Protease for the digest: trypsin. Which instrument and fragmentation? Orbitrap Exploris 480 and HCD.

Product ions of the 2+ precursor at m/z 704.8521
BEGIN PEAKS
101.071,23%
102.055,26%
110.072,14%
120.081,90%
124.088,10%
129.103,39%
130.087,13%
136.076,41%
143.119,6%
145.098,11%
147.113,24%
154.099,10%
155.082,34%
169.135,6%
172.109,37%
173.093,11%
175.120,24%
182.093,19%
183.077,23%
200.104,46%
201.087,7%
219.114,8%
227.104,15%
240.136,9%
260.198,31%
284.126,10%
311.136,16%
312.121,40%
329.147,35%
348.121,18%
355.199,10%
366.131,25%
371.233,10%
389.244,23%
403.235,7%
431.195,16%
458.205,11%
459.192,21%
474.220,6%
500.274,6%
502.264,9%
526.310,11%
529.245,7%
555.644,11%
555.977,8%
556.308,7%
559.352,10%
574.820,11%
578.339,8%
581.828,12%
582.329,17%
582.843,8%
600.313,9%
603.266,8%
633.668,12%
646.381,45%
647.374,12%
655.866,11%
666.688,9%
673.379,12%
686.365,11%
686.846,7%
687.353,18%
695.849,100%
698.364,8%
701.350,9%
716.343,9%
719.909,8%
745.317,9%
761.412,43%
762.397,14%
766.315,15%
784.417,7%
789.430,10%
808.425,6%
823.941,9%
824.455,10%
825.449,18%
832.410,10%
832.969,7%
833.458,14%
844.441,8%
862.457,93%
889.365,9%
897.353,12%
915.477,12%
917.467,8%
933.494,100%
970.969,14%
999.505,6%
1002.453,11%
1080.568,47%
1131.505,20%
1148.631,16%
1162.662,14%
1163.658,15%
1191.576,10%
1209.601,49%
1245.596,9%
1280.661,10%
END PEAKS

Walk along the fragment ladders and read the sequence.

Given a precursor m/z of 704.8521 and a charge of 2+, the neutral mass equals 1407.690 Da.

y ladder, starting at 19.018 for water plus a proton, read from the C-terminus:
y1 147.113: +128.095 = K
y2 260.198: +113.085 = L/I
y3 389.244: +129.046 = E
y5 559.352: +170.108 = possibly A + V, or G + L/I
y6 646.381: +87.029 = S
y7 761.412: +115.031 = D
y8 862.457: +101.045 = T
y9 933.494: +71.037 = A
y10 1080.568: +147.074 = F
y11 1209.601: +129.033 = E
Going from the last y ion to the whole peptide (MH+): 199.10 = possibly A + Q

b series, read from the N-terminus, starting from a proton (1.007):
b2 200.104: +199.097 = possibly A + Q
b3 329.147: +129.043 = E

Together the steps give [199.097 Da]EFATDS[170.108 Da]ELK, with each open stretch written as its mass. L stands for leucine or isoleucine, which have the same mass.

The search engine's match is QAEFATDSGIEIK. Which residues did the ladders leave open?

199.097 = QA (calculated 199.096)
170.108 = GI (calculated 170.106)
Whole peptide: calculated 1407.688 Da, measured 1407.690.

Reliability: firm, 99%
Marked peaks:
ion	m/z
a1	101.071
immonium E	102.055
immonium F	120.081
y1-H2O	129.103
y1-NH3	130.087
int. AT-CO	145.098
y1	147.113
int. AT-H2O	155.082
a2	172.109
int. AT	173.093
b2-H2O	182.093
b2-NH3	183.077
b2	200.104
int. AE	201.087
int. FA	219.114
y2	260.198
b3-H2O	311.136
b3-NH3	312.121
b3	329.147
y3-H2O	371.233
y3	389.244
b4-H2O	458.205
b4-NH3	459.192
b5-H2O	529.245
y5	559.352
y6	646.381
p-H2O^2	695.849
b7-H2O	745.317
y7	761.412
y8-H2O	844.441
y8	862.457
b9-H2O	889.365
y9-H2O	915.477
y9	933.494
b10-H2O	1002.453
y10	1080.568
b11-H2O	1131.505
y11-H2O	1191.576
y11	1209.601
y12	1280.661